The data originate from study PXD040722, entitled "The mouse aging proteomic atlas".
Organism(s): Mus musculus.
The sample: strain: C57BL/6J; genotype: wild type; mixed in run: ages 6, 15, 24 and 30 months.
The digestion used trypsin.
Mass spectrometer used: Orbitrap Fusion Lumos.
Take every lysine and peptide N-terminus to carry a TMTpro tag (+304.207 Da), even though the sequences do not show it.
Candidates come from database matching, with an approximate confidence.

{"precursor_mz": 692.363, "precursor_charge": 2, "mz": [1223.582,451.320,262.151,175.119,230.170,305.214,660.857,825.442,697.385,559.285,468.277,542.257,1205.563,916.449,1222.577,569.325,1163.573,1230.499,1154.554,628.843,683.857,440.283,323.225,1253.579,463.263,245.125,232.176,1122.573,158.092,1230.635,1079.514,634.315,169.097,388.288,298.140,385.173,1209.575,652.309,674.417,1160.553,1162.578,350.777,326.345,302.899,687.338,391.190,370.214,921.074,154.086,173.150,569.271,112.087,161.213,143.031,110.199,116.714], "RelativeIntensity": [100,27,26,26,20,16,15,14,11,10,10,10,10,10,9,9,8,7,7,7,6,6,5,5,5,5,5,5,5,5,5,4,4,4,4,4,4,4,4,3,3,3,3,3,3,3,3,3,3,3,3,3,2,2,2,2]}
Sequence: YTQQPAESR
Assignment confidence: almost certain, 99%
Mods: only the fixed ones | Molecular formula: C53[13C]7H95N15[15N]2O20 | Matched intensity: 37% | Protein's organism: Mus musculus
Peak annotations:
ion	m/z
R-NH3 immonium	112.09
y1-NH3	158.09
y1	175.12
y2-NH3	245.13
y2	262.15
int. PAE	298.14
whole tag	305.21
int. PAES	385.17
y3	391.19
a1	440.28
b1	468.28
y5-NH3	542.26
y5	559.29
b2	569.33
y6	687.34
b3	697.39
b4	825.44
y8	916.45
b7	1122.57